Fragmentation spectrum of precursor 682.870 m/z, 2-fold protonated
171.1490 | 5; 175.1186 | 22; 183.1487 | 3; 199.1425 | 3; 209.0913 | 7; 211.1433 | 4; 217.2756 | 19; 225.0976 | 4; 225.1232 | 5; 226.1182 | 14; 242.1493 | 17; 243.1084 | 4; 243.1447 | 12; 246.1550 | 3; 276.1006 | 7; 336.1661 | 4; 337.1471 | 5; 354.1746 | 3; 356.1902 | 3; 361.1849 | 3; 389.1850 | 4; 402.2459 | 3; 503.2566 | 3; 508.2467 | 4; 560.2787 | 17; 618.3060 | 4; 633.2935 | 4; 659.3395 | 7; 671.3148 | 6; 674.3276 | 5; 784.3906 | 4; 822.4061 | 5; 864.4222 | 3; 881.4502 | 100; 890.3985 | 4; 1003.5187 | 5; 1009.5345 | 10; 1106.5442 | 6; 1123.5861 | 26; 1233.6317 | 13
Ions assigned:
175.1186,y1 +R
361.1849,y3 +AD
508.2467,y4 +F
671.3148,y5 +Y
336.1661,y5^2
784.3906,y6 +L
881.4502,y7 +P
1009.5345,y8 +K
1123.5861,y9 +N
242.1493,b2 +IQ
356.1902,b3 +N
864.4222,y7-NH3
1106.5442,y9-NH3
1233.6317,y10-H2O
225.1232,b2-NH3
183.1487,internal PL-CO
211.1433,internal PL
243.1084,internal QN
243.1447,internal NK
Plausible peptides:
1. IQNKPLYFADR (0.99)
Modified residues: none; Elemental formula: C63H97N17O17; Theoretical neutral mass: 1363.7248 Da; Share of listed intensity explained: 66%; Bonds covered: 8 of 10; Protein match: Annexin A2 (ANXA2, P07355); Residues: 263-273; Taxon: Homo sapiens; Neutral mass: 1363.725 Da; Cleavage: one end was not made by the enzyme; Order not shown by the fragments: I1-Q2, A9-D10

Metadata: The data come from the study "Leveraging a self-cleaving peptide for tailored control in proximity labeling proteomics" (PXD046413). The sample comes from Homo sapiens. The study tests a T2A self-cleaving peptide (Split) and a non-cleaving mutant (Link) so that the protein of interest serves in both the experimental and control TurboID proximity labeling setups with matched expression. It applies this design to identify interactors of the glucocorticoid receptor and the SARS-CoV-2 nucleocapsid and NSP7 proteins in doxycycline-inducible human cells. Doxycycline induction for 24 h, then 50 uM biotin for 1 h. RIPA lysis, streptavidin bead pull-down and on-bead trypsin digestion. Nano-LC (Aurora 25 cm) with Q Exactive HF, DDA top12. Conditions of this sample: material: cells; extract: streptavidin pull-down of biotinylated proteins. Digestion enzyme: trypsin. Recorded on Q Exactive HF. These are deconvoluted peaks, so an ion of higher charge, the precursor included, can appear at its 1+ m/z.